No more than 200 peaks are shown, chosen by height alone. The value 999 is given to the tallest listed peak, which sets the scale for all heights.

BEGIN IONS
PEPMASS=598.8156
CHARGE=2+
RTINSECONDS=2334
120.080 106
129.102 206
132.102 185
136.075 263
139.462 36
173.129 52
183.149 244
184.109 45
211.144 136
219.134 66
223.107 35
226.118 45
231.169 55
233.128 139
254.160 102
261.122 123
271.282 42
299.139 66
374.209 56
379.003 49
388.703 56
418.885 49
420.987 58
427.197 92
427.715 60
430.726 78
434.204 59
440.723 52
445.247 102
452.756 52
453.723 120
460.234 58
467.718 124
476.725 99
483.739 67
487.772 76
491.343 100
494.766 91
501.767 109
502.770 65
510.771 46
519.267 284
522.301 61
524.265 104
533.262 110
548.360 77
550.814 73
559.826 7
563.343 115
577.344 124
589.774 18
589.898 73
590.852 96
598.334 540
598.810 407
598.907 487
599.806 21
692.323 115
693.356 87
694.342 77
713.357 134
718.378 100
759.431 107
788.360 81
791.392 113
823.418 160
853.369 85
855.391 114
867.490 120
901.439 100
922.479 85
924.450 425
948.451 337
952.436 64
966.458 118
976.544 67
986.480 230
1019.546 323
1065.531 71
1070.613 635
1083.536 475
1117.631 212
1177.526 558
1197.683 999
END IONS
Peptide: LPYSEKM[Oxidation]TVL (99%)
Chemical formula: C54H89N11O17S | Mass error: +0.7 ppm | Explained intensity: 28% | Bond coverage: 6 of 9 | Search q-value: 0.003 | Protein match: Structural maintenance of chromosomes protein 5 (SMC5, Q8IY18) | Location: 1060-1069 | Species: Homo sapiens | Precursor neutral mass: 1195.617 Da | Order taken from the database: S4-K6, M7-T8
Matched peaks:
| m/z | ion |
|---|---|
| 132.102 | y1 |
| 231.169 | y2 |
| 823.418 | y7 |
| 986.480 | y8 |
| 1083.536 | y9 |
| 211.144 | b2 |
| 374.209 | b3 |
| 718.378 | b6 |
| 966.458 | b8 |
| 483.739 | b8 2+ |
| 1065.531 | b9 |
| 533.262 | b9 2+ |
| 1019.546 | y9-CH4SO |
| 948.451 | b8-H2O |
| 524.265 | b9-H2O 2+ |
| 183.149 | a2 |
| 598.810 | parent 2+ |
| 136.075 | imm. Y |

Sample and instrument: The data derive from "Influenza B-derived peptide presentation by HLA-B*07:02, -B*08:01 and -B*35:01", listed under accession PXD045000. Sample origin: Homo sapiens. Sample details: strain: C1R.B*07:02; material: B-lymphoblastoid cells; genotype: transfected with HLA-B*07:02; treatment: uninfected; extract: HLA class I peptides immunopurified with W6/32 antibody; fraction: pool 1. The peptides were measured without protease digestion. The data come from Q Exactive.